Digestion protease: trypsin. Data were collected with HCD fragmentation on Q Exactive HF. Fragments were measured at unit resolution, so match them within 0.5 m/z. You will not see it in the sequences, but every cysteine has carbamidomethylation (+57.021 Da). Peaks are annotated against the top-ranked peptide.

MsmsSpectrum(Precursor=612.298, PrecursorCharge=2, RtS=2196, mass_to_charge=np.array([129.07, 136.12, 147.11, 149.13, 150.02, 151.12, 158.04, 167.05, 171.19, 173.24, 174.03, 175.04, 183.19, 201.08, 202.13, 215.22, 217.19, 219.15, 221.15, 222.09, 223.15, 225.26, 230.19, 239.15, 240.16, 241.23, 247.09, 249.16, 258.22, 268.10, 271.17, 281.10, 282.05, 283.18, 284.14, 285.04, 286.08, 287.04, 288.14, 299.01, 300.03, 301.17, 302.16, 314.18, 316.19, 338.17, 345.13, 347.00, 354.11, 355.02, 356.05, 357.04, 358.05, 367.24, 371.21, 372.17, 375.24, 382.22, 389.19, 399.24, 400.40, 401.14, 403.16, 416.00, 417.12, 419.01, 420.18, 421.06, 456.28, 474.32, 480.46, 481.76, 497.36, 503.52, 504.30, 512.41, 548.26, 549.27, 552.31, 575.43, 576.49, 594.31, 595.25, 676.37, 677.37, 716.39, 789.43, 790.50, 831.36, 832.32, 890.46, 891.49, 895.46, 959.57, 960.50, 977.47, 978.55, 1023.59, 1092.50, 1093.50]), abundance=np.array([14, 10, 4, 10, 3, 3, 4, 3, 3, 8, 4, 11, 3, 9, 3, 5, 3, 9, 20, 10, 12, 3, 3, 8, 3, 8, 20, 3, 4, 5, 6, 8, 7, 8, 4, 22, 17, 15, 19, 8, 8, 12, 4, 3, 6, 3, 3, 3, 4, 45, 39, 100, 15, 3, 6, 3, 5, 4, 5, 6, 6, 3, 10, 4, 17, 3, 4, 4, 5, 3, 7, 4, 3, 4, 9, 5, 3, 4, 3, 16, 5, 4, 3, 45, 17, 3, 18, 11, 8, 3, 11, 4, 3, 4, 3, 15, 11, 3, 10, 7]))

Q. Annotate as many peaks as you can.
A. y1 +R at 175.04; y2 +I at 288.14; y4 +SE at 504.30; y5 +A at 575.43; y6 +T at 676.37; y7 +L at 789.43; y8 +T at 890.46; y9 +S at 977.47; y10 +D at 1092.50; b2 +MD at 247.09; b5 +STL at 548.26; y1-NH3 at 158.04; y2-NH3 at 271.17; y3-H2O at 399.24; y9-H2O at 959.57; a2 at 219.15; b4-H2O or y3 at 417.12; y5 iso1 at 576.49; y6 iso1 at 677.37; y7 iso1 at 790.50; y8 iso1 at 891.49; y9 iso1 at 978.55; y10 iso1 at 1093.50

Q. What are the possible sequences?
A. MDSTLTASEIR
Estimated probability: 99%

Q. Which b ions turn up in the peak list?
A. b2 and b5.

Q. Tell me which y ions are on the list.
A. y1, y2, y4, y5, y6, y7, y8, y9 and y10.